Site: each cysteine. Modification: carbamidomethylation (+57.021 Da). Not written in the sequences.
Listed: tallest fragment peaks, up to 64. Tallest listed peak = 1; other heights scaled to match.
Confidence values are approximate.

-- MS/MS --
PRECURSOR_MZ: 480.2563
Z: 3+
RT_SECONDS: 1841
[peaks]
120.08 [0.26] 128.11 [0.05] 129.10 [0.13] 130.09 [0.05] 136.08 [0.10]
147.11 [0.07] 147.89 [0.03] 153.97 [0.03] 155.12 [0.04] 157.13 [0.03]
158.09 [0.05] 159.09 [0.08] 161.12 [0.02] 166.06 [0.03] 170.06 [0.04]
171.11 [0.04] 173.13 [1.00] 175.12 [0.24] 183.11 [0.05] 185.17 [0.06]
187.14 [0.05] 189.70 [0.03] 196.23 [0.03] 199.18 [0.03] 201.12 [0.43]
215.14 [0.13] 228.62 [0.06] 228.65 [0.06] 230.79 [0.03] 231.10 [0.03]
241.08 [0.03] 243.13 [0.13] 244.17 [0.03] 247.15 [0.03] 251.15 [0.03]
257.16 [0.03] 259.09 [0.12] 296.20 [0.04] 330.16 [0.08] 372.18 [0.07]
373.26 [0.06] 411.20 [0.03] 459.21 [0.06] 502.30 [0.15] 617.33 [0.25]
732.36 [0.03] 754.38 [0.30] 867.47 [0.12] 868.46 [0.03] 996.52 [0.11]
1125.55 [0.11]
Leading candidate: ISLEELHDEVVR (secure)
Modifications: none
Chemical formula: C62H103N17O22
Calculated monoisotopic mass: 1437.7464 Da
Mass error: +0.5 ppm
Bonds covered: 9 of 11
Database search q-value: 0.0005
Precursor neutral mass: 1437.747 Da
Order not shown by the fragments: I1-S2
Explained peaks: 158.09 = y1-NH3; 173.13 = a2; 175.12 = y1; 183.11 = b2-H2O; 201.12 = b2; 215.14 = internal LE-CO; 231.10 = internal EE-CO; 241.08 = internal EE-H2O; 243.13 = internal LE; 257.16 = y2-NH3; 259.09 = internal EE; 296.20 = b3-H2O; 330.16 = internal SLE; 372.18 = internal LEE; 373.26 = y3; 459.21 = internal SLEE; 502.30 = y4; 617.33 = y5; 754.38 = y6; 867.47 = y7; 996.52 = y8; 1125.55 = y9

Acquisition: Proteins were proteolysed with trypsin. Mass spectrometer: Q Exactive HF. Fragmentation method: HCD.